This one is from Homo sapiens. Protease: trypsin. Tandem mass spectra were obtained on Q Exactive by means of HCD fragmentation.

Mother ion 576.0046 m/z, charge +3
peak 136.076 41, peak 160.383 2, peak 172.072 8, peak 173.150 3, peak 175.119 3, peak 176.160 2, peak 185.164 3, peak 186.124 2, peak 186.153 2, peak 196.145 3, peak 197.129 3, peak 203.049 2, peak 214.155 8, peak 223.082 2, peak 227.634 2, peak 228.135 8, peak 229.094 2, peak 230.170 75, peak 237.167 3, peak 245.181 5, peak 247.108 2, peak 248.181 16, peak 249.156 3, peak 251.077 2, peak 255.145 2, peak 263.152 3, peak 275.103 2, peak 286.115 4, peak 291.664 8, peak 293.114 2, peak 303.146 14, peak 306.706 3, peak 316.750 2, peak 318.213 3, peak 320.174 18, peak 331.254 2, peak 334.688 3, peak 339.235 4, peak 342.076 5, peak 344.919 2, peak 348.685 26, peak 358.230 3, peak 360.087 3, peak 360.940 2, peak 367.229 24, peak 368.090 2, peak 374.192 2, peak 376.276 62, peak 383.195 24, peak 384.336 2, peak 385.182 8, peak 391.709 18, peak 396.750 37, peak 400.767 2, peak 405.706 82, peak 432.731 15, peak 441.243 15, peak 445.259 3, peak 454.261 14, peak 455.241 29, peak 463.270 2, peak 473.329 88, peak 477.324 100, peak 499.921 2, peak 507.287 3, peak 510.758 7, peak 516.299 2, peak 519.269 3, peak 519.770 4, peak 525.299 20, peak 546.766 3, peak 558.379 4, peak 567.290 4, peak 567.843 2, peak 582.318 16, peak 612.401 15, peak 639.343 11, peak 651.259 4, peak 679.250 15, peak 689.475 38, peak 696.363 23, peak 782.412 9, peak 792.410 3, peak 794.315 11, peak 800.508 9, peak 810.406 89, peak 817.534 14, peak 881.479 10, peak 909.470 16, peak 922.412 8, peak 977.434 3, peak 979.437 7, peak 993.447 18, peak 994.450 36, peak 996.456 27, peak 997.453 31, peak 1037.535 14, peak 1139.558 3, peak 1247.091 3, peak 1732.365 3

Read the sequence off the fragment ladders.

The 3+ precursor ion, m/z 576.0046, has neutral mass 1724.992 Da.

The y series goes from the C-terminus, and its starting value is water plus a proton (19.018):
y1 376.276: +357.258 = K(+229.16)
y2 477.324: +101.048 = T
y4 689.475: +212.151 = possibly L/I + V (order not shown)
y5 817.534: +128.059 = Q
Gap between the last y ion and the whole peptide (MH+): 908.47 = an unassigned stretch

b ions read from the N-terminal end; the starting point is a proton (1.007):
b1 367.229: +366.222 = H with the terminal +229.16
b2 454.261: +87.032 = S
b3 525.299: +71.038 = A
b4 582.318: +57.019 = G
b5 639.343: +57.025 = G
b6 696.363: +57.020 = G
b7 810.406: +114.043 = N
b8 909.470: +99.064 = V
b9 1037.535: +128.065 = Q

These steps get as far as [+229.1629]-HSAGGGNVQ<gap 212.151>TK[+229.1629], leaving the gaps open.

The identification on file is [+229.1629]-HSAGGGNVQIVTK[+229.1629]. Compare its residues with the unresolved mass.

The gap of 212.151 is IV, calculated 212.152.
Whole peptide: calculated 1724.994 Da, measured 1724.992.

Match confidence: 0.99
Peak identities: 477.324 y2, 810.406 b7, 405.706 b7 2+, 230.170 whole tag, 376.276 y1, 689.475 y4, 455.241 b8 2+, 348.685 b6 2+, 367.229 b1, 696.363 b6, 525.299 b3, 320.174 b5 2+, 909.470 b8, 582.318 b4, 817.534 y5, 454.261 b2, 1037.535 b9, 639.343 b5, 881.479 a8, 800.508 y5-NH3, 782.412 a7, 291.664 b4 2+, 172.072 int(GN), 228.135 int(VQ), 510.758 b9-NH3 2+, 286.115 int(GGGN), 558.379 y3-H2O, 339.235 a1, 507.287 b3-H2O, 519.269 b9 2+, 263.152 b3 2+, 227.634 b2 2+, 229.094 int(GGN)